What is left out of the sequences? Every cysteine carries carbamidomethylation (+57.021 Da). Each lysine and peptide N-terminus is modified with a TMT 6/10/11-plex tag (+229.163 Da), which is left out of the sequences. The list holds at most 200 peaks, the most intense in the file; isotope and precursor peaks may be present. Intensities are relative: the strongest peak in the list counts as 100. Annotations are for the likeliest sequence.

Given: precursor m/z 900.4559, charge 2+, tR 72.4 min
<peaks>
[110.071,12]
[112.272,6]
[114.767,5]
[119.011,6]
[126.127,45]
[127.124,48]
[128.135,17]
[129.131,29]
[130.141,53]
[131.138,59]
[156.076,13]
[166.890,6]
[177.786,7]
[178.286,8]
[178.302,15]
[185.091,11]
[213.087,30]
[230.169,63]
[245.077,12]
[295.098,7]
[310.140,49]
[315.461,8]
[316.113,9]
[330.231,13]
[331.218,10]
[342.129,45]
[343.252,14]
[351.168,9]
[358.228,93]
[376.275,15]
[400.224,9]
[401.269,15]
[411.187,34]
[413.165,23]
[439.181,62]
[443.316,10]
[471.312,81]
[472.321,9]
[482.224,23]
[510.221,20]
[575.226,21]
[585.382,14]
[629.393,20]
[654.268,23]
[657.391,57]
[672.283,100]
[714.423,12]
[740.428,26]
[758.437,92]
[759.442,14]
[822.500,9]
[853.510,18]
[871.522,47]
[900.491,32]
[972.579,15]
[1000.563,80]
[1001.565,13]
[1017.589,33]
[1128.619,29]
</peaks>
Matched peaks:
126.127 tag reporter
127.124 tag reporter
128.135 tag reporter
129.131 tag reporter
130.141 tag reporter
131.138 tag reporter
185.091 internal-PD-CO
213.087 internal-PD
230.169 cleaved tag
245.077 internal-DE
310.140 internal-PPD
316.113 internal-DEA
330.231 a1
342.129 internal-PDE
358.228 b1
413.165 internal-PDEA
439.181 internal-PPDE
443.316 a2
471.312 b2
510.221 internal-PPDEA
575.226 y6
629.393 a3
654.268 y7-H2O
657.391 b3
672.283 y7
740.428 b4-H2O
758.437 b4
759.442 b4 M+1
853.510 b5-H2O
871.522 b5
1000.563 b6
1001.565 b6 M+1
1128.619 b7
Best hit: QIWTLEQPPDEAGS
Confidence in the match: high
Elemental formula: C77[13C]4H123N18[15N]O27
Share of listed intensity explained: 79%
Bond coverage: 8 of 13
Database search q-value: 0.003

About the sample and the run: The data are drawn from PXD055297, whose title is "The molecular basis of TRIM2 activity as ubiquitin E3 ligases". Organisms in this study: Homo sapiens and Mus musculus. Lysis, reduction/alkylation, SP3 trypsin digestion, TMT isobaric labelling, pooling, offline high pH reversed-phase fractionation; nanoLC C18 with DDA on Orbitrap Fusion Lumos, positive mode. Sample details: method: TMT isobaric labelling, high pH reversed-phase fractionation, nanoLC-MS/MS DDA; fraction: fraction 10. Protein cleavage by trypsin. Fragment ions were generated by HCD.